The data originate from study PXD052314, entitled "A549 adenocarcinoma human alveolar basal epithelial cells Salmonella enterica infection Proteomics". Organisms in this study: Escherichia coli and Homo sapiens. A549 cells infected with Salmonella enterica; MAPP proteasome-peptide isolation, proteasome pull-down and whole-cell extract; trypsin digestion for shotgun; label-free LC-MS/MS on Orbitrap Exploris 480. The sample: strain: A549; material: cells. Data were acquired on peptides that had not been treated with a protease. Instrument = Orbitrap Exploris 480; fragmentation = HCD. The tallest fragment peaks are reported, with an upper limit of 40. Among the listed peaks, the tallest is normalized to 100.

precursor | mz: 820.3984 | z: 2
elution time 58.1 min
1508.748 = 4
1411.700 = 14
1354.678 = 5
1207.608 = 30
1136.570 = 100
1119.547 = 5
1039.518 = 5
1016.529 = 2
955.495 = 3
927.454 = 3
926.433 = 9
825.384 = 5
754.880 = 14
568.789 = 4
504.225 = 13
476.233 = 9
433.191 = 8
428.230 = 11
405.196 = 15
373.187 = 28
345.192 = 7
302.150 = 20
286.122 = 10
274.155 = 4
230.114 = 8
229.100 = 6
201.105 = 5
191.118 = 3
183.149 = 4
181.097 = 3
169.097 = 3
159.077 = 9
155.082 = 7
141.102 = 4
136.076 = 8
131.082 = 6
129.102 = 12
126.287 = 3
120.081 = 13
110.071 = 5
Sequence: MPGFAPLTSRGSQQY
Probability: 0.99
Chemical formula: C72H110N20O22S | Share of listed intensity explained: 80% | Backbone bonds with an ion: 8 of 14 | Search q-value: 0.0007 | Observed mass: 1638.782 Da | Order not fixed by the main ion series: S9-Y15
What each peak is: {"120.081": "imm F", "136.076": "imm Y", "141.102": "internal AP-CO", "155.082": "internal PG", "169.097": "internal AP", "201.105": "a2", "229.100": "b2", "286.122": "b3", "302.150": "internal PGF", "373.187": "internal PGFA", "405.196": "a4", "433.191": "b4", "476.233": "a5", "504.225": "b5", "568.789": "y10^2", "754.880": "y14^2", "825.384": "y7", "926.433": "y8", "1039.518": "y9", "1119.547": "y10-NH3", "1136.570": "y10", "1207.608": "y11", "1354.678": "y12", "1411.700": "y13", "1508.748": "y14"}